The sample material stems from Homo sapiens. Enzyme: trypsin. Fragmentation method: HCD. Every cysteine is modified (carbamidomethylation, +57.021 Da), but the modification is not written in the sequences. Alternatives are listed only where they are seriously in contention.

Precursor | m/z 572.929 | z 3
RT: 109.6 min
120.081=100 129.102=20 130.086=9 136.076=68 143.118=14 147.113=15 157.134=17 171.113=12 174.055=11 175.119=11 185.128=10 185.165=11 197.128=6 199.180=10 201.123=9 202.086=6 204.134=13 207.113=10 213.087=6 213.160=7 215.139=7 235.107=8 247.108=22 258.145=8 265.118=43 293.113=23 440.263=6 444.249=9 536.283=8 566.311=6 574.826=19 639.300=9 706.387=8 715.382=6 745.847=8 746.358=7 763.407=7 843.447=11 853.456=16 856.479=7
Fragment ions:
| m/z | ion |
|---|---|
| 147.113 | y1 +K |
| 204.134 | y2 +G |
| 440.263 | y4 +HV |
| 715.382 | y6 +FQ |
| 843.447 | y8 +GA |
| 639.300 | y11++ +SW[Dioxidation]E |
| 293.113 | b2 +EY |
| 129.102 | y1-H2O |
| 130.086 | y1-NH3 |
| 265.118 | a2 |
| 207.113 | int(FS-CO) |
| 235.107 | int(FS) |
| 120.081 | imm(F) |
| 136.076 | imm(Y) |
Candidates, best first:
- EYFSW[Dioxidation]EGAFQHVGK	probable
Modified residues: dioxidation on W5 | Chemical formula: C80H105N19O24 | Monoisotopic mass: 1715.7580 Da | Matched intensity: 57% | Bonds covered: 7 of 13 | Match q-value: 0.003 | Protein match: Elongation factor 1-gamma (EEF1G, P26641) | Neutral mass: 1715.765 Da | Order not shown by the fragments: E1-Y2, S4-E6, G7-A8, F9-Q10, H11-V12